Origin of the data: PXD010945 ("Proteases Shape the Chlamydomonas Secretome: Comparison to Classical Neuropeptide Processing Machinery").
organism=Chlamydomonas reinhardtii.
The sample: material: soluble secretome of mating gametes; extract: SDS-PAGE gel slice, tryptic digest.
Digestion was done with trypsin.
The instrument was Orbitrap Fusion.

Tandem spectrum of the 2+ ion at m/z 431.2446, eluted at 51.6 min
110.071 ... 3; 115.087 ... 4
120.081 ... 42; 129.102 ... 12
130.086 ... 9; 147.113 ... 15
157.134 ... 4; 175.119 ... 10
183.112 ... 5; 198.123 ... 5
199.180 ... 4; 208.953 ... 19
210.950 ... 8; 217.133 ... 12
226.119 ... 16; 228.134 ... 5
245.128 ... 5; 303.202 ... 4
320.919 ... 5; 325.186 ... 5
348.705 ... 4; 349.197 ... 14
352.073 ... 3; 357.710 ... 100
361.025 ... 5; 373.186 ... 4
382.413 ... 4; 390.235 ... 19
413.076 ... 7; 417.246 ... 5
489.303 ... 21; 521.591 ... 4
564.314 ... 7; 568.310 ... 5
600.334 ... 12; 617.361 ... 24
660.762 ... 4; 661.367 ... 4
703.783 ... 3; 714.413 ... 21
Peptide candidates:
  FPQVSGVK (very strong, 99%)
Modifications: none; Chemical formula: C40H64N10O11; Calculated mass: 860.4756 Da; Backbone bonds with an ion: 6 of 7; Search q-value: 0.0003; Order taken from the database: G6-V7
Peak identities: 120.08 immonium F; 129.10 y1-H2O+; 130.09 y1-NH3+; 147.11 y1+; 198.12 PQ-CO internal; 217.13 a2+; 226.12 PQ internal; 228.13 QV internal; 245.13 b2+; 303.20 y3+; 325.19 PQV internal; 348.71 y7-H2O++; 349.20 y7-NH3++; 357.71 y7++; 373.19 b3+; 390.24 y4+; 489.30 y5+; 568.31 PQVSGV internal; 600.33 y6-NH3+; 617.36 y6+; 714.41 y7+